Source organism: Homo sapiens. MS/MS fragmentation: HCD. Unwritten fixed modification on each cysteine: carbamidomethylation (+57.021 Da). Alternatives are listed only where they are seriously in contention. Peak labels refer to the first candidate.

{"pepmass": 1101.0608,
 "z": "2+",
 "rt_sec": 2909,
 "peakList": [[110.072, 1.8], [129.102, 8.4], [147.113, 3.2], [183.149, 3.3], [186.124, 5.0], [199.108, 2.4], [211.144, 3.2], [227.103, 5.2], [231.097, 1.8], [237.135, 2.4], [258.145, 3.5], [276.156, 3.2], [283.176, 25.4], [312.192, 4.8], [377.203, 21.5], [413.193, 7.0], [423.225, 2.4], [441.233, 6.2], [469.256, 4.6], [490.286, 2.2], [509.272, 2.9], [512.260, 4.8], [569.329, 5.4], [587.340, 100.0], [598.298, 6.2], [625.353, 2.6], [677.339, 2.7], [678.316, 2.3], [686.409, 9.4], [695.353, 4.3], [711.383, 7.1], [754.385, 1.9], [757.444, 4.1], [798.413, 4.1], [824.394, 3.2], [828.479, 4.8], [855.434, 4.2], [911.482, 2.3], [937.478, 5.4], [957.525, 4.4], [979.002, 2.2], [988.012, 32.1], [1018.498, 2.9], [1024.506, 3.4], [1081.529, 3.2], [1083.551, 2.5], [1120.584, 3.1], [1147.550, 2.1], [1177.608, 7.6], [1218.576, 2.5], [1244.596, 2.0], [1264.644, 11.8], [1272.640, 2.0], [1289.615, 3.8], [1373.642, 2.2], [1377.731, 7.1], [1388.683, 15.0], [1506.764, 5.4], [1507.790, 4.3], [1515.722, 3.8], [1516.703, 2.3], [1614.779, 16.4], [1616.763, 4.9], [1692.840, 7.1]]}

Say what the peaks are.
147.113 y1 | 276.156 y2 | 377.203 y3 | 490.286 y4 | 587.340 y5 | 686.409 y6 | 757.444 y7 | 828.479 y8 | 957.525 y9 | 1120.584 y10 | 1177.608 y11 | 1264.644 y12 | 1377.731 y13 | 1506.764 y14 | 1692.840 y15 | 988.012 y18++ | 227.103 b2 | 509.272 b5 | 695.353 b6 | 824.394 b7 | 937.478 b8 | 1024.506 b9 | 1081.529 b10 | 1244.596 b11 | 1373.642 b12 | 1515.722 b14 | 1614.779 b15 | 129.102 y1-H2O | 258.145 y2-H2O | 569.329 y5-H2O | 979.002 y18-H2O++ | 677.339 b6-H2O | 678.316 b6-NH3 | 199.108 a2 | 183.149 PI-CO internal | 186.124 GK internal | 211.144 PI internal | 231.097 TE internal | 283.176 PGK internal | 312.192 PIT internal | 441.233 PITE internal | 469.256 PGKW internal | 598.298 PGKWE internal | 711.383 PGKWEL internal

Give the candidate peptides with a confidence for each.
  PEPGKWELSGYEAAVPITEK - 99%

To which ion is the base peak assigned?
The signal at m/z 587.340 is annotated y5: the last 5 residues (PITEK), charge 1+.